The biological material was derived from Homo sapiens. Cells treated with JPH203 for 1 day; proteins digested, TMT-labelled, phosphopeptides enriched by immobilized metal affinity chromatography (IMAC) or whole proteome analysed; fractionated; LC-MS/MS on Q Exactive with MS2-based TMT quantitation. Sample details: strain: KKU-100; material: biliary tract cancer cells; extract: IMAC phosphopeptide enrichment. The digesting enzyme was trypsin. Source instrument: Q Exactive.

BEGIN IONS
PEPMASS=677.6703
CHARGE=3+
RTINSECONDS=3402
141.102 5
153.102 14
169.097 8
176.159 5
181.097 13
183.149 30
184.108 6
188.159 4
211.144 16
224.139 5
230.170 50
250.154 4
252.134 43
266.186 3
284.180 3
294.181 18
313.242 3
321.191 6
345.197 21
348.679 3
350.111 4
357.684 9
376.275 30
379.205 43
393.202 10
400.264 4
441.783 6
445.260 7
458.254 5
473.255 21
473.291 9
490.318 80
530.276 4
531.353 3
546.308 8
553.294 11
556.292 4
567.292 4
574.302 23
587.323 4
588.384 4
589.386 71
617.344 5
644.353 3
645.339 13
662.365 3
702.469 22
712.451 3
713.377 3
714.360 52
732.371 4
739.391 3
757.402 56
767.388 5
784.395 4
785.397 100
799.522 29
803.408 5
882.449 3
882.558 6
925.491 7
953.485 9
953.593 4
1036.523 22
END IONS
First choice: [TMT6plex]-DQTAS[Phospho]APAT[Phospho]PLVNK[TMT6plex] - firm
Modifications: a TMT 6/10/11-plex tag on the N-terminus, phosphorylation on S5, phosphorylation on T9 and a TMT 6/10/11-plex tag on K14; Chemical formula: C76[13C]8H143N19[15N]2O32P2; Mass error: -0.1 ppm; Share of listed intensity explained: 65%; Bond coverage: 9 of 13; Protein match: Cordon-bleu protein-like 1 (COBLL1, Q53SF7); Protein positions: 252-265; Precursor neutral mass: 2029.989 Da; Residues the ladder does not order: S5-T9
Peak annotations: 785.40 b6-H3PO4; 490.32 y2; 589.39 y3; 714.36 b5-H3PO4; 230.17 cleaved tag; 183.15 int PL-CO; 376.28 y1; 799.52 y5; 574.30 b3; 702.47 y4; 473.26 b2; 345.20 b1; 211.14 int PL; 645.34 b4; 473.29 y2-NH3; 953.49 b8-H3PO4; 546.31 a3; 169.10 int AP; 445.26 a2; 441.78 y6-H3PO4++; 882.56 y6-H3PO4; 617.34 a4; 141.10 int AP-CO; 556.29 b3-H2O; 400.26 y5++; 350.11 int PAT[Phospho]; 953.59 y7-H3PO4; 882.45 b7-H3PO4